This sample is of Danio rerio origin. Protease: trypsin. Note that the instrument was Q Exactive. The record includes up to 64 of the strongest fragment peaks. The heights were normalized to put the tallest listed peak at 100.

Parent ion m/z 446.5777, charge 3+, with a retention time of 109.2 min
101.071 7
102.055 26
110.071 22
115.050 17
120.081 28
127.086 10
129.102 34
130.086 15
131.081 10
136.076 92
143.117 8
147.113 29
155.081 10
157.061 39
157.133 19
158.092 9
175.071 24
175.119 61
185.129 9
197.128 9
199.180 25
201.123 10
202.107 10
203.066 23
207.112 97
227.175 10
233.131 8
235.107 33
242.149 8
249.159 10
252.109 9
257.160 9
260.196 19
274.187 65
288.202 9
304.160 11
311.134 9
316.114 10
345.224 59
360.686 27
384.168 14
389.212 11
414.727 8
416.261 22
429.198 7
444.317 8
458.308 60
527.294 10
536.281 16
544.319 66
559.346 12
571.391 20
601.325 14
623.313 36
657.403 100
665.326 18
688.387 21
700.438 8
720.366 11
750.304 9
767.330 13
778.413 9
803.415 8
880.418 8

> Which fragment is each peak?
y1 = 175.12 | y2 = 274.19 | y3 = 345.22 | y4 = 458.31 | y5 = 571.39 | y6 = 700.44 | b6 = 767.33 | b6++ = 384.17 | b7 = 880.42 | y1-NH3 = 158.09 | y2-NH3 = 257.16 | b5-NH3++ = 311.13 | b6-NH3 = 750.30 | imm(E) = 102.06 | imm(H) = 110.07

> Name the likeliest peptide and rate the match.
#1 KNHEEELLAVR, 99%

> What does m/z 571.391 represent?
The peak at m/z 571.391 is the ion y5, which here means the last 5 residues (LLAVR), charge 1+.